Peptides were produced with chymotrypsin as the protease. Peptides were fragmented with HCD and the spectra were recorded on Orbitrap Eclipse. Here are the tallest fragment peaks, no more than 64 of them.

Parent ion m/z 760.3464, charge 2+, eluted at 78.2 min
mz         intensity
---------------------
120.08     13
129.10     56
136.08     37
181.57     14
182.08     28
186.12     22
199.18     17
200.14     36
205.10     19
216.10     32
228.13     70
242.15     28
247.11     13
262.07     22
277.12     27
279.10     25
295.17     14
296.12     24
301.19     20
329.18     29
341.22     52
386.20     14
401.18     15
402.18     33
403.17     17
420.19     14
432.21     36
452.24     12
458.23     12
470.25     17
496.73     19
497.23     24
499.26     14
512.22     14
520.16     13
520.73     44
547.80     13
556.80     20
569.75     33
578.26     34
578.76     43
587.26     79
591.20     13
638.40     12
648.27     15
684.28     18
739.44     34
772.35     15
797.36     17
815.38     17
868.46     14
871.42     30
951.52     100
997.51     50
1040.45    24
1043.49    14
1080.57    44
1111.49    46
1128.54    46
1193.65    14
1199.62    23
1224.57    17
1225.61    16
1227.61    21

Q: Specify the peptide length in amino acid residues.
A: Residues: 13.

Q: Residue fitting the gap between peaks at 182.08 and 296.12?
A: Spacing 114.04 -> asparagine (N), residue mass 114.04.

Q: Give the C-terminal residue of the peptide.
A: Y (tyrosine).

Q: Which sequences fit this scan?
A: C(cam)ALN(deam)HSLQDALNY [probable]

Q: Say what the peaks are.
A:
136.08  imm(Y)
182.08  y1
279.10  y2-NH3
296.12  y2
520.73  b9^2
684.28  b6
797.36  b7
1040.45  b9
1043.49  y9-NH3
1111.49  b10
1224.57  b11

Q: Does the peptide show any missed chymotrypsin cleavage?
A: 3 missed, following L3, L7 and L11.

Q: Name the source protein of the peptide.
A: SH3 and multiple ankyrin repeat domains protein 3 (SHANK3, Q9BYB0), residues 116 to 128.

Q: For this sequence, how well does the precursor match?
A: The theoretical value, m/z 760.3459, yields a relative error of +0.6 ppm.

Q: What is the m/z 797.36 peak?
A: The ion b7 gives the peak at m/z 797.36; it corresponds to the first 7 residues (CALNHSL), charge 1+.